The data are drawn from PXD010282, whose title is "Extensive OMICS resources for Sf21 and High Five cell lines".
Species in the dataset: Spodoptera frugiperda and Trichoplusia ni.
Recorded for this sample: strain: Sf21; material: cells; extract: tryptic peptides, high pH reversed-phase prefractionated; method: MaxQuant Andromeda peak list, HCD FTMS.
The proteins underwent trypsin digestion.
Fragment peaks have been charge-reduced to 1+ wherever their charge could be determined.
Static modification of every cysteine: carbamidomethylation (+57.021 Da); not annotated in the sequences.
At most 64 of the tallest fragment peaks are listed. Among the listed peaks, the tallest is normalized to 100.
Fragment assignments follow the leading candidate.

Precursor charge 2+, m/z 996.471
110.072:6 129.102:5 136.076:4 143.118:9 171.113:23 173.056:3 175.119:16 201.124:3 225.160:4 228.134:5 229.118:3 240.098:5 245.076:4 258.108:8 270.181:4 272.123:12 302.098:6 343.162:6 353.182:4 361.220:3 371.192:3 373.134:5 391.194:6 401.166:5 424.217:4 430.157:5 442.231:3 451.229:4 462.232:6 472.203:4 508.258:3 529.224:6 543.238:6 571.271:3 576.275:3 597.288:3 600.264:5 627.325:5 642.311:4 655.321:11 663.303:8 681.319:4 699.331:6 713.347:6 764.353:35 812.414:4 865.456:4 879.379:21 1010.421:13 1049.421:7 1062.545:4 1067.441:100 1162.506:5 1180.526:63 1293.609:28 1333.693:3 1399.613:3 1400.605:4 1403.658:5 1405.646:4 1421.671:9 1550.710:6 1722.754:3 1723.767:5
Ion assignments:
y10 1067.441
y11 1180.526
y7 764.353
y12 1293.609
b2 171.113
y8 879.379
y1 175.119
y9 1010.421
int VGD 272.123
y13 1421.671
a2 143.118
y6 663.303
int EQ 258.108
y3 391.194
y14 1550.710
int AVGD 343.162
int GDE 302.098
b7 699.331
y4 462.232
y16+i 1723.767
int GDEQ 430.157
y13-H2O 1403.658
int AVG 228.134
int VGDE 401.166
y11-H2O 1162.506
int EQ-H2O 240.098
int DEQ 373.134
int EQL-H2O 353.182
b8 812.414
b7-H2O 681.319
int DE 245.076
b3 270.181
b5-H2O 424.217
int GD 173.056
b5 442.231
y5 576.275
int EQL 371.192
y16 1722.754
b6 571.271
Proposed sequence: VAVGDEQLLGMDTSNASER - high, 99%
Modifications: none | Calculated mass: 1990.9266 Da | Explained intensity: 80% | Bonds covered: 15 of 18 | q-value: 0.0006 | Observed mass: 1990.927 Da | Order not shown by the fragments: V1-A2, G4-D5, S17-E18